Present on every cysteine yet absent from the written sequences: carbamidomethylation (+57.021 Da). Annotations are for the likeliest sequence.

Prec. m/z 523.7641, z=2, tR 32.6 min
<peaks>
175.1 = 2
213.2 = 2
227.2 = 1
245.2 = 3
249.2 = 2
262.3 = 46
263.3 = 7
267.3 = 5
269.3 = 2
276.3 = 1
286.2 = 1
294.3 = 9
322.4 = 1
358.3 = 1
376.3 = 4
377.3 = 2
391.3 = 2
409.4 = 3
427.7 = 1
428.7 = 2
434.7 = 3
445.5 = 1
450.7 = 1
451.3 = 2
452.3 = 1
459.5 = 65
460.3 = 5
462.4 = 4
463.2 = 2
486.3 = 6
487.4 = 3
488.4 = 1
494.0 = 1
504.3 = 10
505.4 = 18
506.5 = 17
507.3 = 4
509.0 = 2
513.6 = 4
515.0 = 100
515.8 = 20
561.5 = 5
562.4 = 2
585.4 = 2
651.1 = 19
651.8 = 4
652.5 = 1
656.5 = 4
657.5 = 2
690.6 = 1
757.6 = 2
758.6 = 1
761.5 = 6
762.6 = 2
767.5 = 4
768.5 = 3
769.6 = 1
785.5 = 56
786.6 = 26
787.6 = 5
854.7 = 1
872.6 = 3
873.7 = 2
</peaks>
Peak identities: 262.3: y2+ +SR | 391.3: y3+ +E | 462.4: y4+ +A | 561.5: y5+ +V | 761.5: y7+ +AE | 459.5: y8++ +R | 486.3: b4+ | 656.5: b6+ +VA | 785.5: b7+ +E | 872.6: b8+ +S | 245.2: y2-NH3+ | 767.5: b7-H2O+ | 515.0: p-H2O++ | 562.4: y5+ isotope | 657.5: b6+ isotope | 762.6: y7+ isotope | 786.6: b7+ isotope | 873.7: b8+ isotope
First choice: ERAEVAESR (0.99)
Elemental formula: C41H71N15O17
Calculated monoisotopic mass: 1045.5152 Da
Error: -1.5 ppm
Explained intensity: 65%
Termini: one end was not made by the enzyme
Residues whose order the peaks leave open: A3-E4

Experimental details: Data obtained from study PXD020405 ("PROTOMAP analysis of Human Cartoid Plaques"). The biological material was derived from Homo sapiens. Conditions of this sample: material: carotid atherosclerotic plaque tissue; clinical group: carotid atherosclerosis; method: SDS-PAGE in-gel tryptic digest, label-free LC-MS/MS; fraction: gel band 14. Proteolysis was carried out with trypsin. The peptide ions were fragmented by CID. Fragment tolerance: 0.5 m/z.